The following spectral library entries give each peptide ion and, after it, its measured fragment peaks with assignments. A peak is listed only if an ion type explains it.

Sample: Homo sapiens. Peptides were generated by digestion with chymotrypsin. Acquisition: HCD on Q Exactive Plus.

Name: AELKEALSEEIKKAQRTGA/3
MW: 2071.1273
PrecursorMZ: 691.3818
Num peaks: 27
102.055 147 E immonium
173.091 220 a2
200.140 94 internal KA
201.087 516 b2
201.124 105 internal LS
217.082 101 internal SE
242.186 282 internal LK
314.171 97 b3
366.213 83 y7(2+)
430.262 141 y8(2+)
486.802 198 y9(2+)
532.287 154 y5
571.311 108 b5
586.996 255 y16(3+)
603.320 332 y6
624.689 548 y17(3+)
659.360 207 y12(2+)
685.373 94 parent-H2O(3+)
715.901 171 y13(2+)
731.416 403 y7
751.420 511 y14(2+)
806.936 152 y15-H2O(2+)
815.939 999 y15(2+)
859.506 184 y8
879.987 517 y16(2+)
936.533 216 y17(2+)
1100.551 114 b10
Est. probability: 99%

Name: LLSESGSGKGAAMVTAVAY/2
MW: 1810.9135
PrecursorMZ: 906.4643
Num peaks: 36
104.053 461 M immonium
136.075 98 Y immonium
143.118 159 internal AV-CO
171.112 318 internal AV
173.092 173 internal TA
182.081 287 y1
183.112 102 internal LS-H2O
199.180 383 a2
201.123 111 internal LS
217.081 86 internal SE
227.175 378 b2
242.149 87 internal AVA
253.118 330 y2
254.150 122 internal VTA-H2O
272.160 300 internal VTA
314.207 113 b3
343.196 93 internal TAVA
352.186 101 y3
425.238 87 b4-H2O
512.269 89 b5-H2O
529.777 107 b12(2+)
569.295 133 b6-H2O
587.302 141 b6
595.299 297 b13(2+)
644.831 260 b14(2+)
686.350 999 b15-H2O(2+)
695.354 369 b15(2+)
721.867 507 b16-H2O(2+)
730.872 192 b16(2+)
859.450 92 b9
987.507 135 b11
1058.544 360 b12
1189.584 389 b13
1288.649 229 b14
1389.702 82 b15
1460.736 174 b16
Est. probability: 99%

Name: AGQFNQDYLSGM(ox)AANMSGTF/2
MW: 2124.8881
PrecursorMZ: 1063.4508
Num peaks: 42
101.071 482 a2
104.053 130 M immonium
120.081 375 F immonium
129.066 230 b2
159.076 286 internal GT
166.086 616 y1
186.087 293 internal GQ
219.079 180 internal M(ox)A
243.108 148 internal NQ
246.089 285 internal NM
246.108 433 internal SGT
249.123 551 y2-H2O
257.124 999 b3
267.133 596 y2
306.144 354 y3-H2O
358.136 154 internal NQD
363.131 134 internal SGM(ox)A
377.149 210 internal MSGT
393.177 830 y4-H2O
411.187 188 y4
501.208 324 b5-NH3
505.203 190 internal FNQD
518.237 343 b5
524.217 214 y5-H2O
542.227 189 y5
629.268 392 b6-NH3
638.262 250 y6-H2O
646.294 311 b6
656.271 198 y6
709.297 145 y7-H2O
743.312 184 b7-H2O
744.297 252 b7-NH3
761.321 374 b7
780.337 130 y8-H2O
906.365 144 b8-H2O
907.352 351 b8-NH3
924.376 416 b8
1002.404 164 y10
1020.446 296 b9-NH3
1037.465 376 b9
1071.426 181 y11-H2O
1089.444 170 y11
Est. probability: 99%